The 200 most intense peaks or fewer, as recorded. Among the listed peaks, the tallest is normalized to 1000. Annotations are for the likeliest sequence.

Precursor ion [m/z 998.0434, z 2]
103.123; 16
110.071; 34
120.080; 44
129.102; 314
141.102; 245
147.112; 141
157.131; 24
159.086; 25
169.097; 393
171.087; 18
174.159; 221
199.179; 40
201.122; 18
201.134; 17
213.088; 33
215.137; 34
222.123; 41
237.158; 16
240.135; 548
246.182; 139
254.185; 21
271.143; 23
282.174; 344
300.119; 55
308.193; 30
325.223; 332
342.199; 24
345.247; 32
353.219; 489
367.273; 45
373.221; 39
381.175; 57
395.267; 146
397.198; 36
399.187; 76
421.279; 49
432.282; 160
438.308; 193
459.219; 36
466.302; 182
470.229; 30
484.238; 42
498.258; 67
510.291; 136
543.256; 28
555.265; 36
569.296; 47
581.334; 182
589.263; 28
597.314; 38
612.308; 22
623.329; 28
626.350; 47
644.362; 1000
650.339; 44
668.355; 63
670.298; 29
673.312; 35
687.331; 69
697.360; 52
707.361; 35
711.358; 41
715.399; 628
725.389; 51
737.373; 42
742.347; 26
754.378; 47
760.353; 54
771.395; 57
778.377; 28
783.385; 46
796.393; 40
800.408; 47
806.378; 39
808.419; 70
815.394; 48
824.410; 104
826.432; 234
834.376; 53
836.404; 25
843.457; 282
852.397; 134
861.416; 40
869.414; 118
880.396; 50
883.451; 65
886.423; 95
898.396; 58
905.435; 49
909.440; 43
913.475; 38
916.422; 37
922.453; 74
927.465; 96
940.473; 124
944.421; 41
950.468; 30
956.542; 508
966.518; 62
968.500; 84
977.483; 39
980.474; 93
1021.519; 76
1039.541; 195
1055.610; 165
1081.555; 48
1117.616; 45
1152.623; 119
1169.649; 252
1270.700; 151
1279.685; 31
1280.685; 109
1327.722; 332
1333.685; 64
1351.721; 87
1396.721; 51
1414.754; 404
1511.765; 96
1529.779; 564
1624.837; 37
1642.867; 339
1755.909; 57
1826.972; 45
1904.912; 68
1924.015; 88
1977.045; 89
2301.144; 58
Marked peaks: 147.112 y1+ +K; 246.182 y2+ +V; 345.247 y3+ +V; 432.282 y4+ +S; 644.362 y6+ +PD; 715.399 y7+ +A; 843.457 y8+ +Q; 956.542 y9+ +L; 1055.610 y10+ +V; 1169.649 y11+ +N; 1270.700 y12+ +T; 1327.722 y13+ +G; 1414.754 y14+ +S; 1529.779 y15+ +D; 1642.867 y16+ +L; 1826.972 y18+ +AL; 169.097 b2+ +AP; 240.135 b3+ +A; 353.219 b4+ +L; 466.302 b5+ +L; 581.334 b6+ +D; 668.355 b7+ +S; 725.389 b8+ +G; 826.432 b9+ +T; 940.473 b10+ +N; 1039.541 b11+ +V; 1152.623 b12+ +L; 1280.685 b13+ +Q; 1351.721 b14+ +A; 129.102 y1-H2O+; 626.350 y6-H2O+; 1511.765 y15-H2O+; 222.123 b3-H2O+; 808.419 b9-H2O+; 141.102 a2+; 325.223 a4+; 438.308 a5+; 213.088 int PD; 300.119 int PDS; 395.267 int PALL; 399.187 int PDSV; 498.258 int PDSVV; 510.291 int PALLD
Peptide matches:
1) APALLDSGTNVLQAPDSVVK (confidence 0.99)
PTMs: none
Monoisotopic mass: 1994.0684 Da
Error: +1.9 ppm
Bond coverage: 17 of 19
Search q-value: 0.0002
Precursor neutral mass: 1994.072 Da
Stretches of unproven order: A1-P2, P15-D16

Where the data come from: Protease used: trypsin.